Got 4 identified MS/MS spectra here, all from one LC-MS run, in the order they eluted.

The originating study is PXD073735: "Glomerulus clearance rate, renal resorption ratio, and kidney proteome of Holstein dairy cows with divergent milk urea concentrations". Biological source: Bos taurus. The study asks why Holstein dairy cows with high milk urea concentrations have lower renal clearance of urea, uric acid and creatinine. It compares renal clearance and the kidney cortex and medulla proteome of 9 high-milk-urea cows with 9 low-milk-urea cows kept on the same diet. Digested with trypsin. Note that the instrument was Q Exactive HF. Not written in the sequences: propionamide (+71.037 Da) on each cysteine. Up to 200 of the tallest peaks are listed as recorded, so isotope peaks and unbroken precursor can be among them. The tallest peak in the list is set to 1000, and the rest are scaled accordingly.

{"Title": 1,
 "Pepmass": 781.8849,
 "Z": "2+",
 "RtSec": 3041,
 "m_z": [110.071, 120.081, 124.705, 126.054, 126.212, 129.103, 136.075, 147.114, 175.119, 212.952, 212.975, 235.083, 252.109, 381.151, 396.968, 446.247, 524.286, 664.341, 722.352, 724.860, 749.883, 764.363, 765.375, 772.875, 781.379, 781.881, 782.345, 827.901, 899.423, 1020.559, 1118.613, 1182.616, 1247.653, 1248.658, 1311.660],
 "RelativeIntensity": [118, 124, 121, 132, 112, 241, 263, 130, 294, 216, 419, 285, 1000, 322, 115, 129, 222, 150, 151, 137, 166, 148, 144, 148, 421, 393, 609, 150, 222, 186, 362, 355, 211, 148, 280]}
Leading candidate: NHEGLLLM(ox)DTTFR
Est. probability: 99%
Labelled peaks: 110.071 imm H | 120.081 imm F | 175.119 y1 | 235.083 b2-NH3 | 252.109 b2 | 381.151 b3 | 524.286 y4 | 664.341 b6 | 724.860 y12^2 | 749.883 parent-CH4SO^2 | 772.875 parent-H2O^2 | 781.881 parent^2 | 899.423 y7 | 1118.613 y10-CH4SO | 1182.616 y10 | 1311.660 y11

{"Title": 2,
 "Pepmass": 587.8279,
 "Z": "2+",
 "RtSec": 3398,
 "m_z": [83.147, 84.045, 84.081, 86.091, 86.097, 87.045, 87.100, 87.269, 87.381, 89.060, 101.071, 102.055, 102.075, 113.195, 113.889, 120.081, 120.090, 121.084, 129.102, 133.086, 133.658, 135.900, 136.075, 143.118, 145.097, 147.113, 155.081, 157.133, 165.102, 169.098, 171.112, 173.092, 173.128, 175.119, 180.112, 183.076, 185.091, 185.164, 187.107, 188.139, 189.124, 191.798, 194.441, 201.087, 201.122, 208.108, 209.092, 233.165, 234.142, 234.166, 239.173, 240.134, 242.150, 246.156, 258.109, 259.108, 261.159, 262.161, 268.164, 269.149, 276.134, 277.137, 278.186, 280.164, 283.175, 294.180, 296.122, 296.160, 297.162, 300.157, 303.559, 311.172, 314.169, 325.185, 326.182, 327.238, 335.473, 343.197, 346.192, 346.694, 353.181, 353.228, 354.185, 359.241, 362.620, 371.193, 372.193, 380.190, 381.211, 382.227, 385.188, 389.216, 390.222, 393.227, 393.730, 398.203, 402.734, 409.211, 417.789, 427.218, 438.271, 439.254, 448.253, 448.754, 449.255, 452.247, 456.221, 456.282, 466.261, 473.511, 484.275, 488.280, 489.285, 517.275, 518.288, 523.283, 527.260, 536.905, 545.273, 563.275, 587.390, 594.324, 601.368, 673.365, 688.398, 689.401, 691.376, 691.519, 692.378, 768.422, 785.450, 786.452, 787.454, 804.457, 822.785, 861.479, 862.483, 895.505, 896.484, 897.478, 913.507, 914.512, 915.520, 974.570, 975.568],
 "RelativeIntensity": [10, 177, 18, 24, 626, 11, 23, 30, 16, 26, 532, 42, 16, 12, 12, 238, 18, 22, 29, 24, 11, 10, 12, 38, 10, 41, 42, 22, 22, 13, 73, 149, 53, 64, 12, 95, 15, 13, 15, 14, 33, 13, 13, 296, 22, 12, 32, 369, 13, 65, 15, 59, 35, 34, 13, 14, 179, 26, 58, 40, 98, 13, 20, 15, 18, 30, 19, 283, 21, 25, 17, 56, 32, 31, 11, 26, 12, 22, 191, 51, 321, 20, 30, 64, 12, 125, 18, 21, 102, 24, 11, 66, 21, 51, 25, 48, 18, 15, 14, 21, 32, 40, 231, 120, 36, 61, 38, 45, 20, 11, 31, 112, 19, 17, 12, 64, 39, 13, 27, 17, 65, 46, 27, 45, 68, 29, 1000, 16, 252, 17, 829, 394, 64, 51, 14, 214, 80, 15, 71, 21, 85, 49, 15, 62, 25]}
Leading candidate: EALGLPAAASFK
Est. probability: 99%
Labelled peaks: 84.045 imm E-H2O | 84.081 imm K-NH3 | 86.097 imm L/I | 87.100 imm L/I iso1 | 102.055 a1 | 120.081 imm F | 121.084 imm F iso1 | 129.102 y1-H2O | 143.118 LG-CO internal | 147.113 y1 | 169.098 PA internal | 171.112 LG internal | 173.092 a2 | 183.076 b2-H2O | 201.087 b2 | 240.134 PAA internal | 242.150 ALG internal | 268.164 GLP internal | 294.180 y2 | 296.160 b3-H2O | 297.162 b3-H2O iso1 | 311.172 PAAA internal | 314.169 b3 | 343.197 a4 | 346.192 y7^2 | 346.694 y7^2 iso1 | 353.181 b4-H2O | 354.185 b4-H2O iso1 | 371.193 b4 | 372.193 b4 iso1 | 381.211 y3 | 398.203 PAAAS internal | 402.734 y8^2 | 452.247 y4 | 456.282 a5 | 466.261 b5-H2O | 484.275 b5 | 523.283 y5 | 545.273 PAAASF internal | 594.324 y6 | 673.365 y7-H2O | 691.376 y7 | 692.378 y7 iso1 | 804.457 y8 | 861.479 y9 | 862.483 y9 iso1 | 974.570 y10 | 975.568 y10 iso1
Probably co-isolated: LFQPSIELAR [z=2] - 175.119 y1 | 246.156 y2 | 261.159 b2 | 359.241 y3 | 389.216 b3 | 488.280 y4 | 601.368 y5 | 688.398 y6 | 785.450 y7 | 913.507 y8

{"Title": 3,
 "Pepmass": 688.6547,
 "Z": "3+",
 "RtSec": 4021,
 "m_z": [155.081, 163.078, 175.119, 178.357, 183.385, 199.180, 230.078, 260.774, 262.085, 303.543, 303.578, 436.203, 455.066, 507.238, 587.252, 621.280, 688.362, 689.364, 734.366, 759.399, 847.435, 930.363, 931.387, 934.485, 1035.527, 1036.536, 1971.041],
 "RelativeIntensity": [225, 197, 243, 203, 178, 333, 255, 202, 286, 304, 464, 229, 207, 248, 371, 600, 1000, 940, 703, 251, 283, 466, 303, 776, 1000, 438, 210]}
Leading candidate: NM(ox)DPLNDNVTSLLNASSDK
Est. probability: 99%
Labelled peaks: 230.078 ND internal | 262.085 b2 | 436.203 y4 | 507.238 y5 | 587.252 b5 | 621.280 y6 | 734.366 y7 | 847.435 y8 | 930.363 b8 | 934.485 y9 | 1035.527 y10 | 1036.536 y10 iso1

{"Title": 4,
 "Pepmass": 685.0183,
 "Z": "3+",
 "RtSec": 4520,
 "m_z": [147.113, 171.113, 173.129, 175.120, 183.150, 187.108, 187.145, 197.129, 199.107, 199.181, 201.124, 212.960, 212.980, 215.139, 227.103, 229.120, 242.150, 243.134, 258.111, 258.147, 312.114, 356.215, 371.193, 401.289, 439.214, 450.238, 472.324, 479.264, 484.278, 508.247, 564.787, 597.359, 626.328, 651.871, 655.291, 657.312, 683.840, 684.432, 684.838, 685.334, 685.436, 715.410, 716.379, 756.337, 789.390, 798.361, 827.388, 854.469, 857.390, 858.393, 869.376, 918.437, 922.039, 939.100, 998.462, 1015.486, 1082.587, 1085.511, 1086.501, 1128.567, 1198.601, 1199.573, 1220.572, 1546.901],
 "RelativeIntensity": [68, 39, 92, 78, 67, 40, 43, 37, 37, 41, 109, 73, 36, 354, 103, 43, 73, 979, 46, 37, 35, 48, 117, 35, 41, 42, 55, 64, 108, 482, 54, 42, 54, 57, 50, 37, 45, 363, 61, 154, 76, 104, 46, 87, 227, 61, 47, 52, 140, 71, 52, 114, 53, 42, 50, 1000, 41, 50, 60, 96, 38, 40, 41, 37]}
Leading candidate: IQEIIEQLDITTSEYEK via the M+1 peak
Est. probability: 90%
Labelled peaks: 147.113 y1 | 242.150 b2 | 258.147 y2-H2O | 371.193 b3 | 439.214 y3 | 484.278 b4 | 597.359 b5 | 655.291 y5 | 756.337 y6 | 854.469 b7 | 857.390 y7 | 858.393 y7 iso1 | 1082.587 b9 | 1085.511 y9 | 1198.601 y10
Probably co-isolated: LEIPEYFNFAK [z=2] - 243.134 b2 | 479.264 y4 | 626.328 y5 | 789.390 y6 | 918.437 y7 | 1015.486 y8